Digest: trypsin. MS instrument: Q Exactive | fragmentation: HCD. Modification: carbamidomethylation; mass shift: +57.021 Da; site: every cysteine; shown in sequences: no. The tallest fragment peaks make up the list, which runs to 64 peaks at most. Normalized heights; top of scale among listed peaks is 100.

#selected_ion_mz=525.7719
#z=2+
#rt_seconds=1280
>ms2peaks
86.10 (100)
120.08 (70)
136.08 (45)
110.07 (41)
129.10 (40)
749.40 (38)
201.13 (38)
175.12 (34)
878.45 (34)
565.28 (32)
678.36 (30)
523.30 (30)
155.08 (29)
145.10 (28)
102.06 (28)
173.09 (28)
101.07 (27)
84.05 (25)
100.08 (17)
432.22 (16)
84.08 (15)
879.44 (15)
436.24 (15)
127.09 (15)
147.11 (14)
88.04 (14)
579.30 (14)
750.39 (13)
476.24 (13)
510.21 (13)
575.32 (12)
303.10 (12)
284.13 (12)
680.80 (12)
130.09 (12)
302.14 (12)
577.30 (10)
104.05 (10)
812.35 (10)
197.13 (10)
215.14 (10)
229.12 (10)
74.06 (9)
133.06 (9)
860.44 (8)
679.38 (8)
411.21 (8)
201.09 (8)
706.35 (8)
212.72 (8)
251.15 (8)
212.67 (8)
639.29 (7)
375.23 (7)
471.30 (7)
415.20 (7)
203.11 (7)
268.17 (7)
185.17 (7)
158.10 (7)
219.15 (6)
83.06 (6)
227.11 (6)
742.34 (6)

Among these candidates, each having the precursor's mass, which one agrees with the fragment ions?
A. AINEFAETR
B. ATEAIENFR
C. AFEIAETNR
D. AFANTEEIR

B, i.e. ATEAIENFR.

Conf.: near certain
Ion assignments: 86.10 imm(L/I); 120.08 imm(F); 749.40 y6; 175.12 y1; 878.45 y7; 565.28 y4; 678.36 y5; 155.08 b2-H2O; 145.10 a2; 102.06 imm(E); 173.09 b2; 84.05 imm(E-H2O); 436.24 y3; 284.13 b3-H2O; 302.14 b3; 74.06 imm(T); 860.44 y7-H2O; 201.09 internal EA; 158.10 y1-NH3